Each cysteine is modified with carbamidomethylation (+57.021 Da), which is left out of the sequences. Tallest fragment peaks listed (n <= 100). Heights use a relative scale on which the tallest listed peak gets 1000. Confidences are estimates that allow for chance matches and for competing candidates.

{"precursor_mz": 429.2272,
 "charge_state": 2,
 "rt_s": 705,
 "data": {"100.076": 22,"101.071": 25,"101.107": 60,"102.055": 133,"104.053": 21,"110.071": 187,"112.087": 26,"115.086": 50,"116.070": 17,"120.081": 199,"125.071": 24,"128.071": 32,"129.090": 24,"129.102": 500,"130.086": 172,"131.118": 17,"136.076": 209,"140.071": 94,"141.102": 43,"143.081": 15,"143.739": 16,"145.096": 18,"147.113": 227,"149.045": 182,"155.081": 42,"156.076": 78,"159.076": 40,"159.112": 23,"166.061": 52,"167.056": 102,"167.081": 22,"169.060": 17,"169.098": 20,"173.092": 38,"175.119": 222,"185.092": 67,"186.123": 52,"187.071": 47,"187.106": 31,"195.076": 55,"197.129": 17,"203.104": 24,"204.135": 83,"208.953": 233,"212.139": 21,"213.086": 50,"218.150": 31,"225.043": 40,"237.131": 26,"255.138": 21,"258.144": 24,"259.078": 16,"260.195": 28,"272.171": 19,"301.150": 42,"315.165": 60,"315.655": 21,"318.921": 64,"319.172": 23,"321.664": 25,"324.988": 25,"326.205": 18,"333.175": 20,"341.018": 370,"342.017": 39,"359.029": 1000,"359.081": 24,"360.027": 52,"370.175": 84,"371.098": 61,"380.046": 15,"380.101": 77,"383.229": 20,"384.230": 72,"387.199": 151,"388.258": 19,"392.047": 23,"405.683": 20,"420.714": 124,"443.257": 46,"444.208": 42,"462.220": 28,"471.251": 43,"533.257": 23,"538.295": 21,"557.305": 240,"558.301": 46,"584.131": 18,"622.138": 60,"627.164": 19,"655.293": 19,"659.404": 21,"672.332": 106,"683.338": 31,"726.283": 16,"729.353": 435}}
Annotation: 175.119 -> y1 | 387.199 -> y3 | 557.305 -> y5 | 672.332 -> y6 | 729.353 -> y7 | 186.123 -> b2 | 301.150 -> b3 | 683.338 -> b7 | 370.175 -> y3-NH3 | 169.098 -> b2-NH3 | 101.107 -> a1 | 420.714 -> precursor-NH3²⁺ | 112.087 -> imm. R-NH3
Proposed peptide: KGDGIPDR 95%
Modified residues: none | Theoretical neutral mass: 856.4403 Da | Precursor mass error: -0.5 ppm | Bonds covered: 5 of 7 | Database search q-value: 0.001 | Neutral mass: 856.440 Da

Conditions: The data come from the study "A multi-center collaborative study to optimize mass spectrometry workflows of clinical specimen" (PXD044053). Material from Homo sapiens was analysed. Digest: trypsin. Fragmented by HCD.